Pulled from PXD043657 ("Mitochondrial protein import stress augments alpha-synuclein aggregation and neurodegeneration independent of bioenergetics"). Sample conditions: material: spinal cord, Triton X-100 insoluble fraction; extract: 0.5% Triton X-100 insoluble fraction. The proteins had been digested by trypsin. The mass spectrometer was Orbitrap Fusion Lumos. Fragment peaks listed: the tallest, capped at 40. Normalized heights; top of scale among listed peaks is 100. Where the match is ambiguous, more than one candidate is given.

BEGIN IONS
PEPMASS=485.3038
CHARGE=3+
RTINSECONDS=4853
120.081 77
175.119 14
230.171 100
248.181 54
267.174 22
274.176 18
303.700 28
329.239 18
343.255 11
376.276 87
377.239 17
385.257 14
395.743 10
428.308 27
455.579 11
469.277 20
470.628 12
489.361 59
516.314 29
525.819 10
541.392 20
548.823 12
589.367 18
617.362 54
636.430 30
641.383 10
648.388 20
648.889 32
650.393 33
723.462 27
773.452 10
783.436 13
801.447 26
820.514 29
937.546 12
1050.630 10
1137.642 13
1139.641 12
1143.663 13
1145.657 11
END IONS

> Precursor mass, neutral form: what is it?
A neutral mass of 1452.890 Da follows from (m/z − 1.00728) × 3.

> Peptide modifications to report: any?
Yes, report a TMT 6/10/11-plex tag on the N-terminus and a TMT 6/10/11-plex tag on K8.

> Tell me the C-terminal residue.
Lysine, written K.

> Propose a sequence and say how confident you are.
* [TMT6plex]-FRTPSFLK[TMT6plex] (confidence 99%)

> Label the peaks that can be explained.
230.17: intact tag | 376.28: y1 | 120.08: imm F | 489.36: y2 | 617.36: b3-NH3 | 636.43: y3 | 820.51: y5 | 516.31: b2-NH3 | 723.46: y4 | 801.45: b5-NH3 | 267.17: b2²⁺ | 274.18: y5³⁺ | 377.24: b1